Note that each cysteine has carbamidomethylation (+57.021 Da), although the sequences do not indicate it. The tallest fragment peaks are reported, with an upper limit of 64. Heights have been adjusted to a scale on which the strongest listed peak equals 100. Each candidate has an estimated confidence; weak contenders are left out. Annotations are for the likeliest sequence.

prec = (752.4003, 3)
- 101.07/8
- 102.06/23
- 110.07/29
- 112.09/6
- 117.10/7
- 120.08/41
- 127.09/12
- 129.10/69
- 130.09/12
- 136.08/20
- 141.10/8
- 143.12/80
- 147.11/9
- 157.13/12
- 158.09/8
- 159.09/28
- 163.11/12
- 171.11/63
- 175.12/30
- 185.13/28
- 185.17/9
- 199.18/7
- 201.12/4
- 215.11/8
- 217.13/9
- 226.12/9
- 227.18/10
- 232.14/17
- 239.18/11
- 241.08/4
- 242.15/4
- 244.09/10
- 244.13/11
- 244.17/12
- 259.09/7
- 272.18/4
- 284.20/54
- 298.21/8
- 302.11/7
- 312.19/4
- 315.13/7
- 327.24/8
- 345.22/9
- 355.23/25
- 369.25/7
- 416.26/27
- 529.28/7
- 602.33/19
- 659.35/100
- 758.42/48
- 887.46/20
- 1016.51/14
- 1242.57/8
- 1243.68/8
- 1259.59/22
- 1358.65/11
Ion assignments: 175.12 -> y(1) +R; 232.14 -> y(2) +G; 345.22 -> y(3) +L; 416.26 -> y(4) +A; 602.33 -> y(6) +GE; 659.35 -> y(7) +G; 758.42 -> y(8) +V; 887.46 -> y(9) +E; 1016.51 -> y(10) +E; 1259.59 -> y(12) +NE; 1358.65 -> y(13) +V; 171.11 -> b(2) +AV; 284.20 -> b(3) +L; 355.23 -> b(4) +A; 158.09 -> y(1)-NH3; 215.11 -> y(2)-NH3; 1242.57 -> y(12)-NH3; 143.12 -> a(2); 327.24 -> a(4); 157.13 -> internal LA-CO; 185.13 -> internal LA; 241.08 -> internal EE-H2O; 242.15 -> internal ALG; 244.09 -> internal NE; 244.13 -> internal DK; 259.09 -> internal EE; 298.21 -> internal LAL; 302.11 -> internal WD; 315.13 -> internal GGEA; 529.28 -> internal WDKV; 102.06 -> E immonium; 112.09 -> R-NH3 immonium; 159.09 -> W immonium
Candidates, best first:
#1 AVLALWDKVNEEEVGGEALGR [90%]
Mods: none | Monoisotopic mass: 2254.1594 Da | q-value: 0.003 | Taxon: Equus caballus | Termini: one end was not made by the enzyme

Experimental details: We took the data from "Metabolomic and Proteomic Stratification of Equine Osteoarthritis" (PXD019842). Sample from Equus caballus. Recorded for this sample: material: synovial fluid; extract: native (no depletion). enzyme=trypsin. The instrument used was Q Exactive.